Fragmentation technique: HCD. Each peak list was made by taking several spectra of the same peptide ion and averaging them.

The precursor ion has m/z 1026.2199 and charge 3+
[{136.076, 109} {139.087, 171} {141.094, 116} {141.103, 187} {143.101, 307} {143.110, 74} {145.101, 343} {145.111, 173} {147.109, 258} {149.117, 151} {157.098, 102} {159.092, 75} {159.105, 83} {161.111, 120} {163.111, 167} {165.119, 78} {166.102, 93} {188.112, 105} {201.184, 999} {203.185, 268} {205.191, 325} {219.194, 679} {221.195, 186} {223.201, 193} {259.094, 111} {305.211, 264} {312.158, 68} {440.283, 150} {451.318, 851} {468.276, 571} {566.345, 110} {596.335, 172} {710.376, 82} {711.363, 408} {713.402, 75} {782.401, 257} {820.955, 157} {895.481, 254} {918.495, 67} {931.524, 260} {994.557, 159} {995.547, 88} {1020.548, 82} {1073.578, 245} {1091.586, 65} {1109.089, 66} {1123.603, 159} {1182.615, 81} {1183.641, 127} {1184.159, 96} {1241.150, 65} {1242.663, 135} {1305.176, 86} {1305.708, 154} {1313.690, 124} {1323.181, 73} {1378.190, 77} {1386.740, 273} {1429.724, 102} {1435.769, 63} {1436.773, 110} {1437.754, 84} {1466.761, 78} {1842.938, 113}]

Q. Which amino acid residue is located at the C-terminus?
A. It is lysine (K).

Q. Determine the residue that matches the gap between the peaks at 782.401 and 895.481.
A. The gap comes to 113.080. The residue that fits is leucine or isoleucine (L/I), residue mass 113.084.

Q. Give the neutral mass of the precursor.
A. The value is 3075.638 Da, the product of (m/z − 1.00728) and 3.

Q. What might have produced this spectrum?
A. (+304.21)-YQDALVELAELREPVDAFFDK(+304.21)
Est. probability: 99%

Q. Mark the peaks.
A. 451.32 = y1, 468.28 = b1, 711.36 = b3, 305.21 = intact tag, 931.52 = y5, 782.40 = b4, 895.48 = b5, 1073.58 = b16²⁺, 596.34 = b2, 1123.60 = b7, 994.56 = b6, 820.96 = y11²⁺, 440.28 = a1, 1242.66 = y8, 1183.64 = y18²⁺, 1313.69 = b20²⁺, 1436.77 = b10, 566.35 = y2, 136.08 = Y immonium, 1184.16 = y18²⁺ iso1, 995.55 = b6 iso1, 1305.18 = y20²⁺, 1437.75 = b10 iso1, 1020.55 = precursor-NH3³⁺, 1182.62 = b18²⁺, 713.40 = y3, 312.16 = int(PVD), 1109.09 = b17²⁺, 1241.15 = y19²⁺, 1091.59 = y16²⁺

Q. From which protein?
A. Glycine--tRNA ligase beta subunit (glyS, P00961), residues 634 to 654.

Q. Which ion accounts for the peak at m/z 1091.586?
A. Assignment for m/z 1091.586: y16²⁺, i.e. the last 16 residues (VELAELREPVDAFFDK), charge 2+.